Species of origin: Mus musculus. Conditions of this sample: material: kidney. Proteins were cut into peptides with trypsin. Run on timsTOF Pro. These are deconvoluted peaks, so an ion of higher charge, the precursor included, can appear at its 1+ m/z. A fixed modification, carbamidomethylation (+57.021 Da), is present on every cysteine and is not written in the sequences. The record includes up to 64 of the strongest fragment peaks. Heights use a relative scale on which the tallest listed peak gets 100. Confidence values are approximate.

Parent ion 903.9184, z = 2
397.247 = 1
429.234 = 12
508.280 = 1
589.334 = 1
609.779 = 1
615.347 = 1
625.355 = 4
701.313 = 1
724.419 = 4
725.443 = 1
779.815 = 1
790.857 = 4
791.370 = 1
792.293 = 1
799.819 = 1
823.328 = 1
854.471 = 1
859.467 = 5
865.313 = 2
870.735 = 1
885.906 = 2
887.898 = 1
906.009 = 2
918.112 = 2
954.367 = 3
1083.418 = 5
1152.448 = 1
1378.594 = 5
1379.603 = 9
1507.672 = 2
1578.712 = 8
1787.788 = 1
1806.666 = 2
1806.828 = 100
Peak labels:
y7 823.328
y8 954.367
y9 1083.418
y12 1378.594
y13 1578.712
b3 429.234
b5 625.355
b6 724.419
b4-H2O 508.280
p 1806.828
int(K[+72.0211]PV) 397.247
Top hit: VEK[+72.0211]PVVEMDGDEMTR
Match confidence: possible